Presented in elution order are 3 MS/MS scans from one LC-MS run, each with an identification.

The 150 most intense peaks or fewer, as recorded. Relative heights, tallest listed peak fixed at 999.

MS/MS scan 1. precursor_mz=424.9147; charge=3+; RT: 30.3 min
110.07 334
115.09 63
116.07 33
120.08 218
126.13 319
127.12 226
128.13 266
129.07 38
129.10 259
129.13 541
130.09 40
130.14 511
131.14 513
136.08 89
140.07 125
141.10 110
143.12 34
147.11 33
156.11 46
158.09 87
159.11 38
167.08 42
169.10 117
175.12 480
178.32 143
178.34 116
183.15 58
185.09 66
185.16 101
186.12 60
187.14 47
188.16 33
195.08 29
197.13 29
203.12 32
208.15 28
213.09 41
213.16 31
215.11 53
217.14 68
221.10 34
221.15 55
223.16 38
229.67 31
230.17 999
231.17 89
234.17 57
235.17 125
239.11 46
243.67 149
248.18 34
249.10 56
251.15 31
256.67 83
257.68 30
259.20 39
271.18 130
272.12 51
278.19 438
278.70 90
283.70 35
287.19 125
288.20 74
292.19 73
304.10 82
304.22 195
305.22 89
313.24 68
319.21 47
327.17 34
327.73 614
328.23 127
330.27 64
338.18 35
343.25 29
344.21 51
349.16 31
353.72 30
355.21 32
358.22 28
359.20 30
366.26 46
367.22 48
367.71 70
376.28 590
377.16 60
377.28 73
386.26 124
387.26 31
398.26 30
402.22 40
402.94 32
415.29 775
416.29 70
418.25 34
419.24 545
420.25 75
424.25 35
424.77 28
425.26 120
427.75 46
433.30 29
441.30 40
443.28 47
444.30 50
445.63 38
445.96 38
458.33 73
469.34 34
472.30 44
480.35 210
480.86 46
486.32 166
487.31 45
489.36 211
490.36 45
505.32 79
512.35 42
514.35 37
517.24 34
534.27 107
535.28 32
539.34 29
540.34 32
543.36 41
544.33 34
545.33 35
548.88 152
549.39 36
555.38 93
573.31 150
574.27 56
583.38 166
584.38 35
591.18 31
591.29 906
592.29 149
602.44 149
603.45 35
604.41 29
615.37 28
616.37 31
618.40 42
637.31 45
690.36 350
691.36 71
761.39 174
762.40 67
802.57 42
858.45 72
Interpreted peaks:
126.13  reporter ion
127.12  reporter ion
128.13  reporter ion
129.13  reporter ion
130.14  reporter ion
131.14  reporter ion
158.09  y1-NH3
175.12  y1
208.15  b2++
230.17  tag ion
231.17  tag ion iso1
256.67  b3++
271.18  y2-NH3
272.12  int VGD
288.20  y2
292.19  b4++
304.10  int GDM
398.26  b2-NH3
402.22  y3-NH3
415.29  b2
416.29  b2 iso1
419.24  y3
420.25  y3 iso1
427.75  b7++
512.35  b3
517.24  y4-NH3
534.27  y4
555.38  a4
574.27  y5-NH3
583.38  b4
584.38  b4 iso1
591.29  y5
592.29  y5 iso1
690.36  y6
691.36  y6 iso1
761.39  y7
762.40  y7 iso1
858.45  y8
Candidate peptides:
* GK(tmt)PAVGDMLR [0.99]

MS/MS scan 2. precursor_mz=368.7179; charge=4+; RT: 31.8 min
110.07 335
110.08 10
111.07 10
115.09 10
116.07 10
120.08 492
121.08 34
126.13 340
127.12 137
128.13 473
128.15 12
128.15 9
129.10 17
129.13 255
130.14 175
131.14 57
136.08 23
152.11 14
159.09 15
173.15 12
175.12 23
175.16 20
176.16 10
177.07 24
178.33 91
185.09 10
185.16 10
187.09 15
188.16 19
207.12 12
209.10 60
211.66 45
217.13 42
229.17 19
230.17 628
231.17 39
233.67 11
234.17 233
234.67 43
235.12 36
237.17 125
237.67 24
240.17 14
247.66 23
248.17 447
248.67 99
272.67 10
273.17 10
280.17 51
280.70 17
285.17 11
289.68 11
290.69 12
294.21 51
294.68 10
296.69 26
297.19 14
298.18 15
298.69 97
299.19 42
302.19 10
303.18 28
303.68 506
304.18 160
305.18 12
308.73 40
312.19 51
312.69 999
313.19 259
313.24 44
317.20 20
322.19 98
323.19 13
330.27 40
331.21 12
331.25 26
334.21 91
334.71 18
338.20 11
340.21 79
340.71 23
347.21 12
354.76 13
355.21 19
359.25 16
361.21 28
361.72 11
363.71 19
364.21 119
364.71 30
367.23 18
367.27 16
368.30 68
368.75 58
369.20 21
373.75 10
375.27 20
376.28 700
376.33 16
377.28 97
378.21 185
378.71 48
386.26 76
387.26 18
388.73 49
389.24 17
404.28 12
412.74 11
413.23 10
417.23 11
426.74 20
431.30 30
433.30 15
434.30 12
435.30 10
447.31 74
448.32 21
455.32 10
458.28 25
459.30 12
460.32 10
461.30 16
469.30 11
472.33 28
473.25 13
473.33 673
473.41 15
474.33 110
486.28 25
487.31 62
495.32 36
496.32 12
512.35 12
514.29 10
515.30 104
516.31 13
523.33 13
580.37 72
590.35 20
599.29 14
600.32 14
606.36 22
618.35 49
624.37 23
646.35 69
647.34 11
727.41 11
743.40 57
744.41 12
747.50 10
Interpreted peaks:
110.07  H immonium
111.07  H immonium iso1
120.08  F immonium
121.08  F immonium iso1
126.13  reporter ion
127.12  reporter ion
128.13  reporter ion
129.13  reporter ion
130.14  reporter ion
131.14  reporter ion
230.17  tag ion
231.17  tag ion iso1
237.17  y2++
237.67  y2++ iso1
248.17  b2++
248.67  b2++ iso1
303.68  b3-H2O++
304.18  b3-H2O++ iso1
312.69  b3++
313.19  b3++ iso1
359.25  y1-NH3
376.28  y1
377.28  y1 iso1
378.21  b4++
378.71  b4++ iso1
426.74  b5++
469.30  int K(tmt)E-H2O
473.33  y2
474.33  y2 iso1
487.31  int K(tmt)E
495.32  b2
496.32  b2 iso1
606.36  b3-H2O
618.35  int K(tmt)EM
624.37  b3
Candidate peptides:
* HK(tmt)EMPFPK(tmt) [0.95]

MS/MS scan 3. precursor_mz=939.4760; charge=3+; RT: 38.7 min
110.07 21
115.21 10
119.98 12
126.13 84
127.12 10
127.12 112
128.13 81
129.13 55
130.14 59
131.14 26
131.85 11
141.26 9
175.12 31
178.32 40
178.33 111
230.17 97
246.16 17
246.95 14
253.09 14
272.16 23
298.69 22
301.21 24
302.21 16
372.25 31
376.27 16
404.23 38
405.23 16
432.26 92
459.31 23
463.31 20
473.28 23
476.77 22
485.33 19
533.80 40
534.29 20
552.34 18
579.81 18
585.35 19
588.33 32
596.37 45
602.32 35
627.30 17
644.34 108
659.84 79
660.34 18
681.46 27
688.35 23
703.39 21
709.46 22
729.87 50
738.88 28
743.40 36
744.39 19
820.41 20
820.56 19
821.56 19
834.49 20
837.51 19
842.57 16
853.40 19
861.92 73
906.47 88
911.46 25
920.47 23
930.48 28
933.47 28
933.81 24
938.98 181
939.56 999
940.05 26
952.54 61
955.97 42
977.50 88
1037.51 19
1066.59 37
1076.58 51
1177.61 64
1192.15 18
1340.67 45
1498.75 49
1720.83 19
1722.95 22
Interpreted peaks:
110.07  H immonium
126.13  reporter ion
127.12  reporter ion
128.13  reporter ion
129.13  reporter ion
130.14  reporter ion
131.14  reporter ion
175.12  y1
230.17  tag ion
272.16  int TVA
298.69  b3++
432.26  y4
459.31  b2
476.77  b6++
533.80  b7++
596.37  b3
602.32  b8++
627.30  y6-NH3
644.34  y6
659.84  b9++
660.34  b9++ iso1
681.46  a4
688.35  b10++
709.46  b4
729.87  b11-H2O++
738.88  b11++
743.40  y7
820.41  b12++
837.51  b5
861.92  b13-H2O++
906.47  y8
911.46  b14-H2O++
920.47  b14++
933.47  p-H2O+++
933.81  p-H2O+++ iso1
952.54  b6
955.97  b15++
977.50  y9
1037.51  b16++
1066.59  b7
1076.58  y10
1177.61  y11
1340.67  y12
1498.75  y14
Candidate peptides:
* K(tmt)THIQDNHDGTYTVAYVPDVTGR [0.90]
* (tmt)-KTHIQDNHDGTYTVAYVPDVTGR [0.05]

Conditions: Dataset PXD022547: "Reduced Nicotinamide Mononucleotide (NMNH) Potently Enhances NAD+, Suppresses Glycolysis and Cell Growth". Sample species: Homo sapiens. Sample conditions: material: cultured cells. Peptides were produced with trypsin as the protease. Which instrument and fragmentation? Orbitrap Fusion Lumos and HCD.